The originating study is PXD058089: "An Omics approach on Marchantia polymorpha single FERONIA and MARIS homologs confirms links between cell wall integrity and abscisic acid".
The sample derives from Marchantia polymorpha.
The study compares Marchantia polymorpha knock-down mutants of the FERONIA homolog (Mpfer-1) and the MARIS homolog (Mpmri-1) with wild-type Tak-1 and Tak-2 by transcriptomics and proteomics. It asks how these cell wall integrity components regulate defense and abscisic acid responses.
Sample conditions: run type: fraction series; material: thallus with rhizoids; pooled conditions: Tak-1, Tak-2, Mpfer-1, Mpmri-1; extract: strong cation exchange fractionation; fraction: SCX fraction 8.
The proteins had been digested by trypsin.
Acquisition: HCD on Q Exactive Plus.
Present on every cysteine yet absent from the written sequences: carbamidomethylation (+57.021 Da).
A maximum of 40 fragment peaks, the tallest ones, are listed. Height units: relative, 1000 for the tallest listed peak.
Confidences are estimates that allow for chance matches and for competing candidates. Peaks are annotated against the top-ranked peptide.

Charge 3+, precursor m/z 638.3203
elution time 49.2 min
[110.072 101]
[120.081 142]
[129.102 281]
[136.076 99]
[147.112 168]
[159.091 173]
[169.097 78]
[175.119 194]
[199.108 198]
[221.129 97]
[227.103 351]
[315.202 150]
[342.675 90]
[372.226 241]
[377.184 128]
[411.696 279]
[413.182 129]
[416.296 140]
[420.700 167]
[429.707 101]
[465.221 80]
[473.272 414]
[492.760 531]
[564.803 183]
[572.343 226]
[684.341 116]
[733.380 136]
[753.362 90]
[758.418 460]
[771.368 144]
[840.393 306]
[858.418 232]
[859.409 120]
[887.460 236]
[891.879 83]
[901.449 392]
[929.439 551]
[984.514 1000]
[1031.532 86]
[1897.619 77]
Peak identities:
  147.112 y1 +K
  315.202 y3 +PA
  372.226 y4 +G
  473.272 y5 +T
  572.343 y6 +V
  758.418 y7 +W
  887.460 y8 +E
  984.514 y9 +P
  492.760 y9++
  684.341 b8
  342.675 b8++
  771.368 b9 +S
  429.707 b10++ +S
  929.439 b11 +A
  465.221 b11++
  129.102 y1-H2O
  753.362 b9-H2O
  377.184 b9-H2O++
  840.393 b10-H2O
  420.700 b10-H2O++
  901.449 a11
  169.097 int AP
  199.108 int PE-CO
  227.103 int PE
  413.182 int PEW
  159.091 immonium W
Top hit: ASGRPSAGSSAPEWVTGPAK 99%
Calculated monoisotopic mass: 1911.9439 Da; Mass error: -2.5 ppm; Observed mass: 1911.939 Da